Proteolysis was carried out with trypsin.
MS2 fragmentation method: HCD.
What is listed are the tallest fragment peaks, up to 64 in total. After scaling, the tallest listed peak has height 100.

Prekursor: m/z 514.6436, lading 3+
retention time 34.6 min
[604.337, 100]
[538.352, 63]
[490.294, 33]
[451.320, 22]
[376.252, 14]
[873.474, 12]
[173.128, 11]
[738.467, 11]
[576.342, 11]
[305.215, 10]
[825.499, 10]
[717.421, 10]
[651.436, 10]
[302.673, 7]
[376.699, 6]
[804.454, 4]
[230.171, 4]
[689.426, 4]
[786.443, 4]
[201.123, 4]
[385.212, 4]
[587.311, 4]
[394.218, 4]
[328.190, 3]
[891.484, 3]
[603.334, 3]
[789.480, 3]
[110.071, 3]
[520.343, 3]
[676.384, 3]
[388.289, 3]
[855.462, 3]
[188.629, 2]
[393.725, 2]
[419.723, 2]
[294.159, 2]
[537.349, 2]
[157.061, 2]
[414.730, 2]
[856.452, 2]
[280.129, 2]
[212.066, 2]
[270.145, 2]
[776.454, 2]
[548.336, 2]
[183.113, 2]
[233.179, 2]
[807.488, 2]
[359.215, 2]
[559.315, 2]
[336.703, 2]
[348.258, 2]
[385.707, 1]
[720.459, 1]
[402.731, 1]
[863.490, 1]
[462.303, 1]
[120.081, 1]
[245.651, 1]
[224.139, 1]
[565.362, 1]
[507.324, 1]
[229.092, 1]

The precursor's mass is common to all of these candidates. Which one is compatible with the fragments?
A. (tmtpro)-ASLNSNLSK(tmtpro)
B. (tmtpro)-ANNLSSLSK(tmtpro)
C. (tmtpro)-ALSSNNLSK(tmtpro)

It's B: (tmtpro)-ANNLSSLSK(tmtpro).

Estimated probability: 0.99
Marked peaks:
451.320,y1 +K(tmtpro)
538.352,y2 +S
651.436,y3 +L
738.467,y4 +S
825.499,y5 +S
376.252,b1 +(tmtpro)-A
490.294,b2 +N
604.337,b3 +N
717.421,b4 +L
804.454,b5 +S
891.484,b6 +S
520.343,y2-H2O
720.459,y4-H2O
807.488,y5-H2O
587.311,b3-NH3
786.443,b5-H2O
873.474,b6-H2O
348.258,a1
462.303,a2
576.342,a3
689.426,a4
776.454,a5
863.490,a6
173.128,internal LS-CO
183.113,internal LS-H2O
201.123,internal LS
229.092,internal NN
305.215,whole tag